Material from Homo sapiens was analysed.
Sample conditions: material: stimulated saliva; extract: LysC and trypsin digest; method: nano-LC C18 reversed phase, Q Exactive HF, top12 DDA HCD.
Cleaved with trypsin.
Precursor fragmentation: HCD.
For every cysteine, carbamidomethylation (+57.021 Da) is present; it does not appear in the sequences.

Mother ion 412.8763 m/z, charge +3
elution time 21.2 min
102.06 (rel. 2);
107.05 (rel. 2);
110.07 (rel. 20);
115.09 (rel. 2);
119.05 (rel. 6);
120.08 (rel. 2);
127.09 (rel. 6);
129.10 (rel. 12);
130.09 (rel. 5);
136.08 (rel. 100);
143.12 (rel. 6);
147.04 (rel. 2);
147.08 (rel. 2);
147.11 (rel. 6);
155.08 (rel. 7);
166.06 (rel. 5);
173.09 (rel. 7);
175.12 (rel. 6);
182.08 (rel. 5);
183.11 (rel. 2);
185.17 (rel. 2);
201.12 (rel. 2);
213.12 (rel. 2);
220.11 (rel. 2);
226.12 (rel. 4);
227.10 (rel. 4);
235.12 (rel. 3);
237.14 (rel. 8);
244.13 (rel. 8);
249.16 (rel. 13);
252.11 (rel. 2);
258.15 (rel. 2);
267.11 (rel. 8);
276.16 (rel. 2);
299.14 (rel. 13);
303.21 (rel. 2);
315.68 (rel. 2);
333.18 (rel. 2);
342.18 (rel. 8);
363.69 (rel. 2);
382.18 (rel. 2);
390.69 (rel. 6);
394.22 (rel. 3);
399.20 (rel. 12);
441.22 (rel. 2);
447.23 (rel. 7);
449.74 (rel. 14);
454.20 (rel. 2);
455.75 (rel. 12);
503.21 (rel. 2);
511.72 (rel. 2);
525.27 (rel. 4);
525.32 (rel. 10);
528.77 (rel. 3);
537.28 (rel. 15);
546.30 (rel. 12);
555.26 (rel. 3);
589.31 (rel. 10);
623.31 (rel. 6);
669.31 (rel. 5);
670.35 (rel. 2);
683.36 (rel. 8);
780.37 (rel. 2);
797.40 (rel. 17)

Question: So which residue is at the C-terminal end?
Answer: Lysine (K)

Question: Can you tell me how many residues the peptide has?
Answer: Peptide length = 9 residues.

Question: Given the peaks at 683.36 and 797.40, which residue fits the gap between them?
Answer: Observed difference: 114.04. Matching residue: asparagine (N). Residue mass: 114.04.

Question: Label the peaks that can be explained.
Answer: 147.11 y1 +K, 303.21 y2 +R, 546.30 y4 +NE, 683.36 y5 +H, 342.18 y5^2, 797.40 y6 +N, 399.20 y6^2, 455.75 y7^2 +I, 537.28 y8^2 +Y, 129.10 y1-H2O, 130.09 y1-NH3, 333.18 y5-H2O^2, 780.37 y6-NH3, 390.69 y6-NH3^2, 447.23 y7-NH3^2, 528.77 y8-NH3^2, 299.14 a2, 252.11 int(NH), 102.06 immonium E, 110.07 immonium H, 136.08 immonium Y

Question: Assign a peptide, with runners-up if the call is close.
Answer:
  YYINHNERK - 0.99

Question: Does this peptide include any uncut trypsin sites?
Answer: 1, after R8.